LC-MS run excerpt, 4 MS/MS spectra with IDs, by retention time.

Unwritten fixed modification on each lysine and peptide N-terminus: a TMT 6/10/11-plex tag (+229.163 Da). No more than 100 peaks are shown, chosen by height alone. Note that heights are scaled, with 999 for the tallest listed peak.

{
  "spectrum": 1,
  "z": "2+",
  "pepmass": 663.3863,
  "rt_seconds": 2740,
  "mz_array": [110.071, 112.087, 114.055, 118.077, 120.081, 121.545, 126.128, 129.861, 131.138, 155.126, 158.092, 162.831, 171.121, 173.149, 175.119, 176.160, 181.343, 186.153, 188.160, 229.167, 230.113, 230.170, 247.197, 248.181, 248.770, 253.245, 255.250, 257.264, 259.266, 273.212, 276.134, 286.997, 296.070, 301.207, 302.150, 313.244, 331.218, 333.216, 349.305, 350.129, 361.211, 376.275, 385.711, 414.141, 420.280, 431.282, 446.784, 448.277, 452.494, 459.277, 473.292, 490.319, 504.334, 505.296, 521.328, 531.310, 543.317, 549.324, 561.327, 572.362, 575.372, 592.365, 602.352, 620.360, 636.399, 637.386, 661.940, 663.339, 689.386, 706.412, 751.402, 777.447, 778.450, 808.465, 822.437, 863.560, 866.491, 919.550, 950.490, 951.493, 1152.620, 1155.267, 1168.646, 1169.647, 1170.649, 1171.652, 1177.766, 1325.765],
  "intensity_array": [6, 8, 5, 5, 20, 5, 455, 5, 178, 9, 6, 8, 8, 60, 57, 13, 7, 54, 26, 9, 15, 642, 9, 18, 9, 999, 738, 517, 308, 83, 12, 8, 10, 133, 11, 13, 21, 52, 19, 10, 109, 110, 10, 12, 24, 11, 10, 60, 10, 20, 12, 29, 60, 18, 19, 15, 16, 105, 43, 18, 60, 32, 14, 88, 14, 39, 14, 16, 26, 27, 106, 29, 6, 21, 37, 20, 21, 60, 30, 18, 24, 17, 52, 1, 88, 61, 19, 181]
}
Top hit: AFTAMAQK [confident, 99%]
Theoretical neutral mass: 1324.7579 Da
Cleavages seen: 7 of 7
Organism: Pisum sativum
Assigned peaks: 120.081 F immonium, 126.128 reporter ion, 131.138 reporter ion, 230.170 tag ion, 273.212 a1, 301.207 b1, 376.275 y1, 420.280 a2, 448.277 b2, 504.334 y2, 521.328 a3, 531.310 b3-H2O, 549.324 b3, 575.372 y3, 592.365 a4, 602.352 b4-H2O, 620.360 b4, 689.386 y4-NH3, 706.412 y4, 751.402 b5, 777.447 y5, 778.450 y5 isotope, 822.437 b6, 950.490 b7, 951.493 b7 isotope, 1325.765 parent

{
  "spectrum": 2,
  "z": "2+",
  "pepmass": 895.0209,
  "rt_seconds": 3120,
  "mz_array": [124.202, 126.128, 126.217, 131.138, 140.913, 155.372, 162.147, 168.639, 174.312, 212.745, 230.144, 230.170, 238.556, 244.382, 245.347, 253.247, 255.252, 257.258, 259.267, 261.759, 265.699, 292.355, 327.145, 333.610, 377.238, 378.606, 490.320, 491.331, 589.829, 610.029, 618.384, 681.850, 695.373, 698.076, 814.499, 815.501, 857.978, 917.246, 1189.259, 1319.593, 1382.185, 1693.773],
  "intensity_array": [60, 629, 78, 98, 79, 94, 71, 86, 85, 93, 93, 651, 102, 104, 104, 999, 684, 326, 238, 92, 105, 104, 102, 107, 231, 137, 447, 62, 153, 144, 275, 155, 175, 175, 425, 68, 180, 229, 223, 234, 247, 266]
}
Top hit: FLQQTQPLNGGK [probable, 90%]
Theoretical neutral mass: 1788.0300 Da
Cleavages seen: 4 of 11
Organism: Pisum sativum
Assigned peaks: 126.128 reporter ion, 131.138 reporter ion, 230.170 tag ion, 377.238 b1, 490.320 b2, 618.384 b3, 814.499 y6, 815.501 y6 isotope

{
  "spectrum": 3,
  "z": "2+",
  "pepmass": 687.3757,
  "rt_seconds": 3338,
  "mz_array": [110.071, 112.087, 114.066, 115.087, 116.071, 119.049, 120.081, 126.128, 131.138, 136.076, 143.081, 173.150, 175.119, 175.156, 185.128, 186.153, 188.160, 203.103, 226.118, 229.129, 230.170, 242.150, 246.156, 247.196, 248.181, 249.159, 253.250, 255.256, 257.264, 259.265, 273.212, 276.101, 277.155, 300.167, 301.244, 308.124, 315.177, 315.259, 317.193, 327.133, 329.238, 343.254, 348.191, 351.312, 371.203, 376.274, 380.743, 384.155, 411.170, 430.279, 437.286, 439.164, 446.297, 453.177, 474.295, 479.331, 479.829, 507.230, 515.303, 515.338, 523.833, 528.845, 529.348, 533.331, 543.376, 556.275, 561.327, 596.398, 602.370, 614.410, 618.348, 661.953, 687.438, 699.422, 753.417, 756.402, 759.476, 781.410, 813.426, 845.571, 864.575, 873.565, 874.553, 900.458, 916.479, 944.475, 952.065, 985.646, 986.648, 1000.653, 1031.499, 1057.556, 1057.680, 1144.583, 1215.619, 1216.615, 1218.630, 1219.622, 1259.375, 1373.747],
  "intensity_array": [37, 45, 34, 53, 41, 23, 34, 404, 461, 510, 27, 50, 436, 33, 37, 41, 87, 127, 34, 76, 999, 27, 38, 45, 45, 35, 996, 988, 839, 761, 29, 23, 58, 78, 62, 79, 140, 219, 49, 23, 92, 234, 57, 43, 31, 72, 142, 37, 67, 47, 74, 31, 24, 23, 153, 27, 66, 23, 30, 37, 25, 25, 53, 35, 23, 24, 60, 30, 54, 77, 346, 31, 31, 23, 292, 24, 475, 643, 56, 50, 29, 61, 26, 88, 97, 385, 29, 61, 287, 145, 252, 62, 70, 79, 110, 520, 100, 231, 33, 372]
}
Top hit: LMSGYYLAAR [confident, 99%]
Theoretical neutral mass: 1372.7376 Da
Cleavages seen: 9 of 9
Organism: Pisum sativum
Assigned peaks: 112.087 R-NH3 immonium, 126.128 reporter ion, 131.138 reporter ion, 136.076 Y immonium, 175.119 y1, 229.129 y2-NH3, 230.170 tag ion, 246.156 y2, 276.101 MSG internal, 300.167 y3-NH3, 308.124 SGY internal, 315.259 a1, 317.193 y3, 343.254 b1, 348.191 YLA internal, 384.155 GYY internal, 430.279 y4, 439.164 MSGY internal, 446.297 a2, 474.295 b2, 533.331 a3, 561.327 b3, 618.348 b4, 753.417 a5, 756.402 y6, 781.410 b5, 813.426 y7, 900.458 y8, 916.479 a6, 944.475 b6, 1031.499 y9, 1057.556 b7, 1373.747 parent

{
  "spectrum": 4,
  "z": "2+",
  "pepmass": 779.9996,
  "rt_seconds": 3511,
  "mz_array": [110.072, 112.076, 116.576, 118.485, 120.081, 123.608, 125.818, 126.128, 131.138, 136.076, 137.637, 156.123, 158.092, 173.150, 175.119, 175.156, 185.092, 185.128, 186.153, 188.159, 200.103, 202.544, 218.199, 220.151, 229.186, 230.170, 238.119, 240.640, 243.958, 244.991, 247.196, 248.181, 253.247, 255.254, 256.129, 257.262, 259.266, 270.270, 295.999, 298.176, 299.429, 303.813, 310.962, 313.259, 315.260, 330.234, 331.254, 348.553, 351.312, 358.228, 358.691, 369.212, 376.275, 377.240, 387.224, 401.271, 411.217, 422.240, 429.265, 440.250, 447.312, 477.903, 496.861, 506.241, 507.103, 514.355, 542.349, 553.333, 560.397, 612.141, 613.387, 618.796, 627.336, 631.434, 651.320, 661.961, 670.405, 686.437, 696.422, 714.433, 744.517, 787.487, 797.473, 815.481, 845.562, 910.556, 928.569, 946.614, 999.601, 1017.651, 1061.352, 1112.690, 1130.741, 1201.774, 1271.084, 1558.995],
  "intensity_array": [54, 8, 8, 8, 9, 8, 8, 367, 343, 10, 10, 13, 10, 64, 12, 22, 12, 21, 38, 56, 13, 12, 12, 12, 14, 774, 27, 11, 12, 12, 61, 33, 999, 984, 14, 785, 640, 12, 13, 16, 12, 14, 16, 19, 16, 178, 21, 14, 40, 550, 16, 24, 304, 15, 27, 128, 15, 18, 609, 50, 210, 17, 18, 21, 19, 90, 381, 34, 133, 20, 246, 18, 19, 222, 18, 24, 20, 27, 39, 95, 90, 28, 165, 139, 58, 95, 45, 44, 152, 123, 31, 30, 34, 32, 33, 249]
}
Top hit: QAIATTIALAK [confident, 99%]
Theoretical neutral mass: 1557.9860 Da
Cleavages seen: 10 of 10
Organism: Pisum sativum
Assigned peaks: 126.128 reporter ion, 131.138 reporter ion, 185.128 AI internal, 230.170 tag ion, 330.234 a1, 358.228 b1, 376.275 y1, 387.224 IATT internal, 401.271 a2, 429.265 b2, 447.312 y2, 514.355 a3, 542.349 b3, 560.397 y3, 613.387 b4, 631.434 y4, 686.437 a5, 696.422 b5-H2O, 714.433 b5, 744.517 y5, 787.487 a6, 797.473 b6-H2O, 815.481 b6, 845.562 y6, 910.556 b7-H2O, 928.569 b7, 946.614 y7, 999.601 b8, 1017.651 y8, 1112.690 b9, 1130.741 y9, 1201.774 y10, 1558.995 parent

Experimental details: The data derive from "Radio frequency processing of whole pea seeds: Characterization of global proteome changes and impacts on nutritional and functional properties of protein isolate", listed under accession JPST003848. Sample species: Lathyrus oleraceus subsp. oleraceus. Experimental condition: material: seed protein isolate. Protein digestion was performed with trypsin. Spectra were acquired on Q Exactive.